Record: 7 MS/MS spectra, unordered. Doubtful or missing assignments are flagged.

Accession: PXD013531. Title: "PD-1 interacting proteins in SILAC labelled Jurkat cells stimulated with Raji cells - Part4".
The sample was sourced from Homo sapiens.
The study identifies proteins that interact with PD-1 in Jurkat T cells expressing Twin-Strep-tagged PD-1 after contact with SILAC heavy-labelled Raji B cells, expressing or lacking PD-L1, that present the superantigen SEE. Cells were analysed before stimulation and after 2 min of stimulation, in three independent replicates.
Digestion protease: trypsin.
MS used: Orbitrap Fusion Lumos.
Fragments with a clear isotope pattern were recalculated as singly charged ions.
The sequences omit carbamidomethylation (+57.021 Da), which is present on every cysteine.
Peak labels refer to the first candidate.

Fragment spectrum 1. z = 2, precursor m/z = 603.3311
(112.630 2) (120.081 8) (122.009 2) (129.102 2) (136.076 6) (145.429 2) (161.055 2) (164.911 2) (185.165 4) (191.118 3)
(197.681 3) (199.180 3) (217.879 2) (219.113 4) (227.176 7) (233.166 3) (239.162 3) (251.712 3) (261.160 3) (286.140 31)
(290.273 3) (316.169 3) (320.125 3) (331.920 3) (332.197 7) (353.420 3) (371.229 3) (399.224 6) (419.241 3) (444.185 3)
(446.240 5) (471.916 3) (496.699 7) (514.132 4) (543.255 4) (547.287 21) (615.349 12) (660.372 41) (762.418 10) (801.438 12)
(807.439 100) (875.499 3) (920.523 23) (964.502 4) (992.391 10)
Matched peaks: 332.20 -> y2+, 446.24 -> y3+, 547.29 -> y4+, 660.37 -> y5+, 807.44 -> y6+, 920.52 -> y7+, 286.14 -> b3+, 399.22 -> b4+, 371.23 -> a4+, 199.18 -> int(LL-CO), 227.18 -> int(LL), 233.17 -> int(LF-CO), 261.16 -> int(LF), 120.08 -> Imm-F
Shortlist:
- GDLLFLTNFR[+10.0083] (confidence 99%)

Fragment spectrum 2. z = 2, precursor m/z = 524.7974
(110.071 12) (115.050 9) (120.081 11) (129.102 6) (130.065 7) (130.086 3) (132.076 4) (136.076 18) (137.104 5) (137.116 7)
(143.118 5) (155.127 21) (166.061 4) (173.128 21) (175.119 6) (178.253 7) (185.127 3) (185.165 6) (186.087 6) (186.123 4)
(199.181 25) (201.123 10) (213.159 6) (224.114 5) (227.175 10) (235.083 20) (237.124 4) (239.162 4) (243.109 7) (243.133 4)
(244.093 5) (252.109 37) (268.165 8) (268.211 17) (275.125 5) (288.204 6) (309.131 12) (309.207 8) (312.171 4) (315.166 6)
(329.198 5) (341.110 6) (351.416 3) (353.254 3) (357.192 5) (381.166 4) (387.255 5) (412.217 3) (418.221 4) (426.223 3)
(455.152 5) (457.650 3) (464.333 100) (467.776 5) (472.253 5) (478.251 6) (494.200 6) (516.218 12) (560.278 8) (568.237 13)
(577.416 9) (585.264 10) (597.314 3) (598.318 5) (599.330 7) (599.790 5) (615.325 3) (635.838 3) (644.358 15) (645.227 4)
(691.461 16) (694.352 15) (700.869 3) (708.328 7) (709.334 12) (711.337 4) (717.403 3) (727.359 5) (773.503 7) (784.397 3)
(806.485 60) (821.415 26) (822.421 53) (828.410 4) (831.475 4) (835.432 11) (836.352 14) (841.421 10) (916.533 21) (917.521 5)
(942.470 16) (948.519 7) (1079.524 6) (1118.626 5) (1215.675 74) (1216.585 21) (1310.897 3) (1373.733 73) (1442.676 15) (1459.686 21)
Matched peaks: 155.13 -> y1+, 268.21 -> y2+, 464.33 -> y4+, 577.42 -> y5+, 691.46 -> y6+, 806.49 -> y7+, 467.78 -> y8++, 115.05 -> b2+, 243.11 -> b3+, 585.26 -> b6+, 137.12 -> y1-H2O+, 916.53 -> y8-H2O+, 917.52 -> y8-NH3+, 341.11 -> b4-NH3+, 455.15 -> b5-NH3+, 568.24 -> b6-NH3+
Shortlist:
- GGQDNIPVLK[+8.0142] (confidence 99%)

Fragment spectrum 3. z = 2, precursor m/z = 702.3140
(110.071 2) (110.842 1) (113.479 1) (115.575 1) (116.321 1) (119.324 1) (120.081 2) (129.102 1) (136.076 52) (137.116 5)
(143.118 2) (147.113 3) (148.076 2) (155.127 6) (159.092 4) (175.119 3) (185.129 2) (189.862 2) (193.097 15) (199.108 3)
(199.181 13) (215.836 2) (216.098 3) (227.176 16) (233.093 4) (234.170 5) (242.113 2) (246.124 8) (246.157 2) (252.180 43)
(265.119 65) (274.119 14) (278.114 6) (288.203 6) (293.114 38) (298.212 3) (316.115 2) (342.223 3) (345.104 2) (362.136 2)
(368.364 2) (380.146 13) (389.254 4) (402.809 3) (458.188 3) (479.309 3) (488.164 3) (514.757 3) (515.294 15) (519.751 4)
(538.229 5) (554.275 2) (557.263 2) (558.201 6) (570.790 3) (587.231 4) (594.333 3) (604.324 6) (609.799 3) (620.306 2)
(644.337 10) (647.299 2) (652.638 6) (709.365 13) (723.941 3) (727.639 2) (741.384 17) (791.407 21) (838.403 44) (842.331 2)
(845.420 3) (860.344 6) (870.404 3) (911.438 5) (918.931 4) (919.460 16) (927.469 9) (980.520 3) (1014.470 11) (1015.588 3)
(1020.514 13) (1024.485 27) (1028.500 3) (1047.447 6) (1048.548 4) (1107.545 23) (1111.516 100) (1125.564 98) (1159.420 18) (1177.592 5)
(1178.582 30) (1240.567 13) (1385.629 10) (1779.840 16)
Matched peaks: 155.13 -> y1+, 252.18 -> y2+, 479.31 -> y4+, 594.33 -> y5+, 709.37 -> y6+, 838.40 -> y7+, 1024.49 -> y8+, 1111.52 -> y9+, 1240.57 -> y10+, 293.11 -> b2+, 380.15 -> b3+, 137.12 -> y1-H2O+, 234.17 -> y2-H2O+, 362.14 -> b3-H2O+, 265.12 -> a2+, 246.12 -> int(SW-CO), 274.12 -> int(SW), 458.19 -> int(DDQV), 488.16 -> int(EDDQ), 136.08 -> Imm-Y, 159.09 -> Imm-W
Shortlist:
- YESWEDDQVPK[+8.0142] (confidence 99%)

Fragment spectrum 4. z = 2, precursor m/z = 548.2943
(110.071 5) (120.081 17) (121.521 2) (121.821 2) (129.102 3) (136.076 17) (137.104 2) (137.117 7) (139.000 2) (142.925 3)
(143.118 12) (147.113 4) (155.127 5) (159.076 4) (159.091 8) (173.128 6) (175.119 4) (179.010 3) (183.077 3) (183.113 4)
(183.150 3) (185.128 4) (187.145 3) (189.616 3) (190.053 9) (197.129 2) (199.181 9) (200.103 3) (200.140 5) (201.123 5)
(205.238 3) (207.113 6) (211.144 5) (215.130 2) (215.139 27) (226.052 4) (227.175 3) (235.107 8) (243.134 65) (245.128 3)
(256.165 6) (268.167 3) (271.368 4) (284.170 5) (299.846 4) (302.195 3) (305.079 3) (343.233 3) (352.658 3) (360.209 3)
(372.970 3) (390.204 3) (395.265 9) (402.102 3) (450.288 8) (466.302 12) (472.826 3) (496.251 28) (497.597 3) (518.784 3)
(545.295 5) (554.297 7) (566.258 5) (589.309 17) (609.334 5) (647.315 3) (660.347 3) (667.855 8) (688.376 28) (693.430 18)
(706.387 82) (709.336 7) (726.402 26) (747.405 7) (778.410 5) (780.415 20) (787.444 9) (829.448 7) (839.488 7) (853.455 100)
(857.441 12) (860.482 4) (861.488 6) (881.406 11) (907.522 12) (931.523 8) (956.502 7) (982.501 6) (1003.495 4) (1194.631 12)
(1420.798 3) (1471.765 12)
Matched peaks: 155.13 -> y1+, 284.17 -> y2+, 496.25 -> y4+, 609.33 -> y5+, 706.39 -> y6+, 853.46 -> y7+, 982.50 -> y8+, 243.13 -> b2+, 390.20 -> b3+, 137.12 -> y1-H2O+, 688.38 -> y6-H2O+, 215.14 -> a2+, 183.15 -> int(PL-CO), 211.14 -> int(PL), 245.13 -> int(FP), 120.08 -> Imm-F
Shortlist:
- IEFPLPDEK[+8.0142] (confidence 99%)

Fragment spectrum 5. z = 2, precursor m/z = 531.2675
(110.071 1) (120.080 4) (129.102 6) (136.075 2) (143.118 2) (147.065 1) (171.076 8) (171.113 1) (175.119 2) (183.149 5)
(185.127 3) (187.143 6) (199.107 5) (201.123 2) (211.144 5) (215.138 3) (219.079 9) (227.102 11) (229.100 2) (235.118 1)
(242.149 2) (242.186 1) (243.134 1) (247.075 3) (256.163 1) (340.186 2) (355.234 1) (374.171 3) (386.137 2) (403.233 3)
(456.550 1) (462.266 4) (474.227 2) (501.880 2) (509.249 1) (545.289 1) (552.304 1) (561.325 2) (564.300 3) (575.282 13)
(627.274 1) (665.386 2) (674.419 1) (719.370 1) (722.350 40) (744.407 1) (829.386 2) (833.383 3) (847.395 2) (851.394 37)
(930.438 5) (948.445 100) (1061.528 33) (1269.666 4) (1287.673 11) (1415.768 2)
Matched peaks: 185.13 -> y1+, 256.16 -> y2+, 403.23 -> y3+, 575.28 -> y5+, 722.35 -> y6+, 851.39 -> y7+, 948.45 -> y8+, 211.14 -> b2+, 340.19 -> b3+, 833.38 -> y7-H2O+, 930.44 -> y8-H2O+, 183.15 -> a2+, 1061.53 -> prec+, 199.11 -> int(PE-CO), 227.10 -> int(PE), 374.17 -> int(PEF), 120.08 -> Imm-F
Shortlist:
- LPEFGDFAR[+10.0083] (confidence 99%)

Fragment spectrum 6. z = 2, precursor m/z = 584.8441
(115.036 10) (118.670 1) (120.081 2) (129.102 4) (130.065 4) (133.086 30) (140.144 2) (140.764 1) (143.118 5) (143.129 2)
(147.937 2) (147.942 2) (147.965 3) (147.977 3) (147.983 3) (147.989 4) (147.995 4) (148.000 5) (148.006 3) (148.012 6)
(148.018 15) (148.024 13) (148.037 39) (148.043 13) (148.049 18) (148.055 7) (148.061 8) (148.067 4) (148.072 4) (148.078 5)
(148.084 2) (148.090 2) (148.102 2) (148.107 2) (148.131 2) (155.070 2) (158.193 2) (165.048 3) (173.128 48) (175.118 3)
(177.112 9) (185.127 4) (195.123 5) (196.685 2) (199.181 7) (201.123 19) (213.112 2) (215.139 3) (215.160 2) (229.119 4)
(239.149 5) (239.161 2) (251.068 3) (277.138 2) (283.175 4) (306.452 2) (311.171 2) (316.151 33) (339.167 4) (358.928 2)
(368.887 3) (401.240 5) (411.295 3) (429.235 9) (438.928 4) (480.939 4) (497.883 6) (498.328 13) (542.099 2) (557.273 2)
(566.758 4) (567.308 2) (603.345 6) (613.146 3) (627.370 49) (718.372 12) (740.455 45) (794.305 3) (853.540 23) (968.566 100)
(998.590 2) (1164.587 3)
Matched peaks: 185.13 -> y1+, 411.30 -> y3+, 498.33 -> y4+, 627.37 -> y5+, 740.46 -> y6+, 853.54 -> y7+, 968.57 -> y8+, 201.12 -> b2+, 316.15 -> b3+, 429.24 -> b4+, 173.13 -> a2+, 401.24 -> a4+, 229.12 -> int(LD)
Shortlist:
- SLDLIESLLR[+10.0083] (confidence 99%)

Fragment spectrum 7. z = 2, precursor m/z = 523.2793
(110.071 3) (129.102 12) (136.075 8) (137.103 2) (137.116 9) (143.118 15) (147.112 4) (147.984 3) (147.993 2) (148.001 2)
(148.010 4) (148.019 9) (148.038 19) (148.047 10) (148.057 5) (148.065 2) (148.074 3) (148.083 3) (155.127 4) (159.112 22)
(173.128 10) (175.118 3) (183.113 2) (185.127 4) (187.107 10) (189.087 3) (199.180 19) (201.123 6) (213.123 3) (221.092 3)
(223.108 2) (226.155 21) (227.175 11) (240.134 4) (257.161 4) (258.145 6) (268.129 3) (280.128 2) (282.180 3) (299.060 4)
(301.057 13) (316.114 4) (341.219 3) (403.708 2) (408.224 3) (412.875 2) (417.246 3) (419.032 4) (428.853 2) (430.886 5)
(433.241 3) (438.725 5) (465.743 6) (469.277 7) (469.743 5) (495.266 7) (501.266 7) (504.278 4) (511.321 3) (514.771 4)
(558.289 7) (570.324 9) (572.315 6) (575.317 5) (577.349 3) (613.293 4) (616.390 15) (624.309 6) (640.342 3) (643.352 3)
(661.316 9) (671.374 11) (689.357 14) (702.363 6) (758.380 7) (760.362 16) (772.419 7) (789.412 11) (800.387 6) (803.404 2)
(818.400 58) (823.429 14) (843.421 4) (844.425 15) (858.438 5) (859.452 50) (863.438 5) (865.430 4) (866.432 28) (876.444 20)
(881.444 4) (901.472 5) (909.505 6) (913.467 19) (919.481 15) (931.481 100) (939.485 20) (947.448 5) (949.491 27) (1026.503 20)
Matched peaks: 185.13 -> y1+, 570.32 -> y5+, 671.37 -> y6+, 772.42 -> y7+, 859.45 -> y8+, 187.11 -> b2+, 843.42 -> b9-H2O+, 159.11 -> a2+, 514.77 -> prec-NH3++
Shortlist:
- SVSTTGSLQR[+10.0083] (confidence 70%)